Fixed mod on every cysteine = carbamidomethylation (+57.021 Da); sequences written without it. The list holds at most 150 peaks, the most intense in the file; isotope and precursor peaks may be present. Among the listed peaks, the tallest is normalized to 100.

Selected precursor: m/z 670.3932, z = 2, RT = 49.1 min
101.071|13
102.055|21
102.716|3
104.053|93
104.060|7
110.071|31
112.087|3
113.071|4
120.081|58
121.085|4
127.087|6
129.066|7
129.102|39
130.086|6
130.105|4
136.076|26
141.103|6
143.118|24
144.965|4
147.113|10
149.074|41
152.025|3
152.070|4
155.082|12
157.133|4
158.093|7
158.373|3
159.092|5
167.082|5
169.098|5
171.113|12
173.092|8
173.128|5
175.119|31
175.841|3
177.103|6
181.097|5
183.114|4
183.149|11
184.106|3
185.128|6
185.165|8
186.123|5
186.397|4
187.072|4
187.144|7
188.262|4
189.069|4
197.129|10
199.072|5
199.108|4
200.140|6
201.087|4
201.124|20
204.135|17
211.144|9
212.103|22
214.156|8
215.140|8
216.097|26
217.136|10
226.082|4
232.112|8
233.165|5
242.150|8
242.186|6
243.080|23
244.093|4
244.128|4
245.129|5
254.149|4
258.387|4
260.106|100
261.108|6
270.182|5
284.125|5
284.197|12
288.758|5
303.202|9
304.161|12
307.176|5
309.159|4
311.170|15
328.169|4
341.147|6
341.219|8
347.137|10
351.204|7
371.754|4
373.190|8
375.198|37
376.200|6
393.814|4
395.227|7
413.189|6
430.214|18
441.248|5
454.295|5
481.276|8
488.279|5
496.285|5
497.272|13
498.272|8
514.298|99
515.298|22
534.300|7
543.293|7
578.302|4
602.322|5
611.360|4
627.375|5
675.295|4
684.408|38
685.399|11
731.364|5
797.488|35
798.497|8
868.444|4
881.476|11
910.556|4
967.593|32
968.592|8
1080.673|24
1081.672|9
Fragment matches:
ion	m/z
y1 +K	147.113
y2 +G	204.135
y3 +V	303.202
y5 +PN	514.298
y6 +L	627.375
y7 +G	684.408
y8 +I	797.488
y10 +GI	967.593
y11 +I	1080.673
b2 +MQ	260.106
b3 +I	373.190
b4 +G	430.214
b5 +I	543.293
y1-H2O	129.102
y1-NH3	130.086
y2-H2O	186.123
y5-NH3	497.272
b2-NH3	243.080
b4-NH3	413.189
a2	232.112
a5	515.298
internal IG-CO	143.118
internal IG	171.113
internal LP-CO	183.149
internal PN-CO	184.106
internal LP	211.144
internal PN	212.103
internal QI-CO	214.156
internal QI	242.150
internal IGI	284.197
internal PNV	311.170
internal GIIG	341.219
immonium Q	101.071
immonium M	104.053
y1-H2O isotope	130.105
b2 isotope	261.108
y5-NH3 isotope	498.272
y8 isotope	798.497
y10 isotope	968.592
y11 isotope	1081.672
Leading candidate: MQIGIIGLPNVGK (prob. 0.99)
Modifications: none
Bonds covered: 10 of 12
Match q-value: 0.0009
Protein: Ribosome-binding ATPase YchF (ychF, E6MF12)
Position in protein: 1-13
Organism: Pseudoramibacter alactolyticus
Observed mass: 1338.772 Da
Residues the ladder does not order: M1-Q2, P9-N10

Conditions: The study's record names Anaerostipes caccae and Pseudoramibacter alactolyticus. Recorded for this sample: material: cells; time: mid-exponential phase. Protein digestion was performed with trypsin. Instrument: Q Exactive; fragmentation: HCD.